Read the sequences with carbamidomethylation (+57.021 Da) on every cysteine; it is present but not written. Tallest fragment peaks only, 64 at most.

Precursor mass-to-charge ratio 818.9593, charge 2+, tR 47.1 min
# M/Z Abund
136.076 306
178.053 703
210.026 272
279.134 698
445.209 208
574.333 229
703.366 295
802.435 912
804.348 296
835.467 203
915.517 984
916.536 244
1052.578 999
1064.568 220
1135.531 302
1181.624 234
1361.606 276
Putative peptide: AGLTLEHLVEATQVR
ID confidence: very likely
Mods: none; Calculated monoisotopic mass: 1635.8944 Da; Mass error: +5.9 ppm; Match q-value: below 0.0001; Protein: biotin carboxylase (RAM_21220, A0A9R0NY31); Residues: 851-865; Species: Amycolatopsis mediterranei; Order not shown by the fragments: A1-L5, A11-R15
Labelled peaks: 574.33 -> y_5+, 703.37 -> y_6+, 802.44 -> y_7+, 835.47 -> b_8+, 915.52 -> y_8+, 916.54 -> b_9-H2O+, 1052.58 -> y_9+, 1181.62 -> y_10+

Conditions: Sample organism: Amycolatopsis mediterranei S699. Enzyme: trypsin. Mass spectrometer: Q Exactive.